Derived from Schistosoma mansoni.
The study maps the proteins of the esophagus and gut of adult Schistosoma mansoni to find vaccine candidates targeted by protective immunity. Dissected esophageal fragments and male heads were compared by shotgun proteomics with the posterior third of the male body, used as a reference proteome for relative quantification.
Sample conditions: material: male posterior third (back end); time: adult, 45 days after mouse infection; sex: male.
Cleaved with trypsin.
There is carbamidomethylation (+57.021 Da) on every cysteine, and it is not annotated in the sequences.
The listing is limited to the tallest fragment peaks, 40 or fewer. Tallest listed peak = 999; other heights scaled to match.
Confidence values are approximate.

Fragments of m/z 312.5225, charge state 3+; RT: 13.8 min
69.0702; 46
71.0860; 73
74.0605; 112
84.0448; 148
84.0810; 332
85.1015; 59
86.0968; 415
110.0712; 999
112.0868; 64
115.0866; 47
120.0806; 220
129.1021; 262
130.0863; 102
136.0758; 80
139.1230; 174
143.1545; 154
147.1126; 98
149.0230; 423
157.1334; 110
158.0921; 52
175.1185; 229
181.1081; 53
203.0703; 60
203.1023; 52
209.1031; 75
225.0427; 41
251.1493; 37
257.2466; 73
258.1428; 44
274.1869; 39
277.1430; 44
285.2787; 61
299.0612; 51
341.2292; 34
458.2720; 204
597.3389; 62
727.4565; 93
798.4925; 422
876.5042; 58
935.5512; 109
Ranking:
1. HAIRPSVR 0.99
Chemical formula: C40H70N16O10 | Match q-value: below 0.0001 | Protein: TIR domain-containing protein (A0A5K4F3K7)
Identified fragments: 175.1185 (y1), 274.1869 (y2), 458.2720 (y4), 727.4565 (y6), 798.4925 (y7), 209.1031 (b2), 158.0921 (y1-NH3), 181.1081 (a2), 935.5512 (p), 341.2292 (int AIR), 86.0968 (Imm-L/I), 110.0712 (Imm-H), 112.0868 (Imm-R-NH3)